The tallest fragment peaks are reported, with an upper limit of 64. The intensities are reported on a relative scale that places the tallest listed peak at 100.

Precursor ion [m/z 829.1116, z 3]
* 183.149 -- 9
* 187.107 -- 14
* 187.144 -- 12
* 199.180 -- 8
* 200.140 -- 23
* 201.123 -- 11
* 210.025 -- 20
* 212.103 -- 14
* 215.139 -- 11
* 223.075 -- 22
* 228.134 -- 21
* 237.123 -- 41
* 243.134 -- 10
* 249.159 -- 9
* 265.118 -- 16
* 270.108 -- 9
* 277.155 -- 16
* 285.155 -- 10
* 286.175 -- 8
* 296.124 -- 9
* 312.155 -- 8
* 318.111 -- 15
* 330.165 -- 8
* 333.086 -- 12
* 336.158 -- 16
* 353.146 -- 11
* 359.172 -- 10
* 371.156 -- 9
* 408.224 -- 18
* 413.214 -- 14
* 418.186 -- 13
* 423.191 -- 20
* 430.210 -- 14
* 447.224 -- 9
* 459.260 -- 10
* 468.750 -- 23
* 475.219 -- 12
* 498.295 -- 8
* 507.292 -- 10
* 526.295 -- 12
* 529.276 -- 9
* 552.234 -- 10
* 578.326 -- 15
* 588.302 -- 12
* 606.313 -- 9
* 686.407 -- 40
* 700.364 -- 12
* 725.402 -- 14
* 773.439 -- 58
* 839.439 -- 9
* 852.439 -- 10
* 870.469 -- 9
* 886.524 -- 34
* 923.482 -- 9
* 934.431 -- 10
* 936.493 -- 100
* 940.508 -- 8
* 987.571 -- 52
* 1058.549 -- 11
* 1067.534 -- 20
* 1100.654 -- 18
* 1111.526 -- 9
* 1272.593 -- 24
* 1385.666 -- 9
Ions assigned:
y6	686.407
y7 +S	773.439
y8 +I	886.524
y9 +T	987.571
y10 +L	1100.654
b2 +NL	228.134
b3 +G	285.155
b4 +Q	413.214
b5 +I	526.295
b9	940.508
b12 +GC[Carbamidomethyl]D	1272.593
b13 +L	1385.666
y5-H2O++	286.175
b8-NH3	852.439
b9-NH3	923.482
a2	200.140
GC[Carbamidomethyl]D internal	333.086
Ranking:
* NLGQITELAGC[Carbamidomethyl]DLLTISPSLLEK (prob. 99%)
Calculated mass: 2484.3145 Da
Precursor error: -0.6 ppm
Share of listed intensity explained: 34%
Backbone bonds with an ion: 11 of 22
Protein match: Transaldolase (PLOB_00024972, A0ABN8MVQ3)
Position in protein: 230-252
Measured neutral mass: 2484.313 Da

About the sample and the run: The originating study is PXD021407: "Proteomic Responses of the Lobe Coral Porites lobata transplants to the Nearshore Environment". In terms of species, the sample is from Porites lobata. Recorded for this sample: material: coral fragment; extract: host S9 post-mitochondrial protein fraction, tryptic digest. The protease used was trypsin. Instrument: Q Exactive (fragmentation by HCD).